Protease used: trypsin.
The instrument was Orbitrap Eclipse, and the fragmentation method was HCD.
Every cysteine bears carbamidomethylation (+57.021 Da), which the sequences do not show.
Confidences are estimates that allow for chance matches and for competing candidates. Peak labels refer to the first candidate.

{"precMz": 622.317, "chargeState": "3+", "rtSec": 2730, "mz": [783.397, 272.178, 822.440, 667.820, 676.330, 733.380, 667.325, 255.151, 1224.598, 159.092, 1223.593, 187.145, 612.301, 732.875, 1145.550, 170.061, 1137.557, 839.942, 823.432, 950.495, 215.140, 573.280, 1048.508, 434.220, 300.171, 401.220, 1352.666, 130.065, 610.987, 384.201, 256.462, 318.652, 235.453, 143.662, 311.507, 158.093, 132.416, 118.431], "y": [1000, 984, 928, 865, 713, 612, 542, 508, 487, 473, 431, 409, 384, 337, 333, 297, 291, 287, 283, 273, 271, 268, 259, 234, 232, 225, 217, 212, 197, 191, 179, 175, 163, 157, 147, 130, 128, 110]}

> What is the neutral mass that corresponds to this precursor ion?
Applying (m/z − 1.00728) × 3 yields 1863.929 Da.

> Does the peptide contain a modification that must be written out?
No, there is none to report.

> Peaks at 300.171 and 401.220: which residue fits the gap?
The two peaks differ by 101.049; this matches threonine (T), residue mass 101.048.

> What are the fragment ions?
mz,ion
434.22,y4
822.44,y7
950.50,y8
1223.59,y11
612.30,y11^2+
676.33,y12^2+
732.88,y13^2+
783.40,y14^2+
839.94,y15^2+
300.17,b2
401.22,b3
158.09,y1-NH3
667.33,y12-H2O^2+
667.82,y12-NH3^2+
272.18,a2
187.15,internal LT-CO
215.14,internal LT
159.09,W immonium
1224.60,y11 iso1

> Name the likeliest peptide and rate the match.
WLTIQSGEQPYKMAGR, probability 99%

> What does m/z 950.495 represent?
What appears at m/z 950.495 is y8, namely the last 8 residues (QPYKMAGR), charge 1+.